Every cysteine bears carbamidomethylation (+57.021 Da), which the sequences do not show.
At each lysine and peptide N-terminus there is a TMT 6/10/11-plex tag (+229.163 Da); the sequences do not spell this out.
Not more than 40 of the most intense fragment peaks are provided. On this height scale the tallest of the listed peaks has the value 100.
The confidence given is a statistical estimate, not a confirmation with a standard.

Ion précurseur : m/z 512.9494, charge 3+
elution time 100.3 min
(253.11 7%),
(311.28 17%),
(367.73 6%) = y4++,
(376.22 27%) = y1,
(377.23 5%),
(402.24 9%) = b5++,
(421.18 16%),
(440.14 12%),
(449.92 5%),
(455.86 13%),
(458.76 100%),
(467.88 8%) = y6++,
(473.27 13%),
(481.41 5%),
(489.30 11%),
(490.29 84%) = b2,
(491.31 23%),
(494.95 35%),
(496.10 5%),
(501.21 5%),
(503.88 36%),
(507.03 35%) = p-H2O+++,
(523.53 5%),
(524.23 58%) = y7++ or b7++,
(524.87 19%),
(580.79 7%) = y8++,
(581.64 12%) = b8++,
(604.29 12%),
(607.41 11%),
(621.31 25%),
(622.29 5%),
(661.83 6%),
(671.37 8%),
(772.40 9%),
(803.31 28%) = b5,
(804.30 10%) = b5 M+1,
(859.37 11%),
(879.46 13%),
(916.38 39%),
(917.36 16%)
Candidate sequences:
- M[Oxidation]LLEAENDK (fairly confident)
PTMs: oxidation on M1
Elemental formula: C60[13C]8H115N13[15N]2O22S
Calculated monoisotopic mass: 1535.8271 Da
Mass error: -0.5 ppm
Bond coverage: 5 of 8
Source protein: Protein furry homolog (FRY, Q5TBA9)
Position in protein: 1074-1082
Organism: Homo sapiens
Precursor neutral mass: 1535.826 Da

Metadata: Organism: Homo sapiens. Enzyme used for proteolysis: trypsin. Spectra were acquired by CID fragmentation; the instrument was Orbitrap Fusion. The fragment scans are low resolution (about ±0.5 m/z).